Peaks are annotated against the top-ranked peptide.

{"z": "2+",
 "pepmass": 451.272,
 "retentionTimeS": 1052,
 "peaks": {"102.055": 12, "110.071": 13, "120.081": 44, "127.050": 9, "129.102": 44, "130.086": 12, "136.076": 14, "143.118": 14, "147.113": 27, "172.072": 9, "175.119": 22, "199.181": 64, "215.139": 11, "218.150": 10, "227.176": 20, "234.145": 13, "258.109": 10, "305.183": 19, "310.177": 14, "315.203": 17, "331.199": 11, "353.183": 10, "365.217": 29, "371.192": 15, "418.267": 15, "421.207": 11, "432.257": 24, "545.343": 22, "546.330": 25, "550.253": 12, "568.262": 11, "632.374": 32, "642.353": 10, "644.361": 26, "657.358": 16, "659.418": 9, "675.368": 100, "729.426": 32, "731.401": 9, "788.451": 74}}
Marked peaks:
  147.113 y1+ +K
  234.145 y2+ +S
  305.183 y3+ +A
  418.267 y4+ +I
  546.330 y5+ +Q
  675.368 y6+ +E
  788.451 y7+ +L
  227.176 b2+ +LL
  129.102 y1-H2O+
  130.086 y1-NH3+
  657.358 y6-H2O+
  199.181 a2+
  258.109 internal EQ
  353.183 internal LEQ-H2O
  371.192 internal LEQ
  102.055 imm. E
Best match: LLEQIASK - fair, 70% or ILEQIASK - speculative, 25%
I/L variants: identical fragment masses.

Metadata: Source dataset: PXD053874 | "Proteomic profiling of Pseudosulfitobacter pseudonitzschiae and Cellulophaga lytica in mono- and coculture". Organisms in this study: Cellulophaga lytica and Pseudosulfitobacter pseudonitzschiae. Conditions of this sample: material: cells from agar colonies; medium: RMAR agar (1.2% agar). Digest: trypsin. Instrument and fragmentation method: Orbitrap Exploris 480, HCD.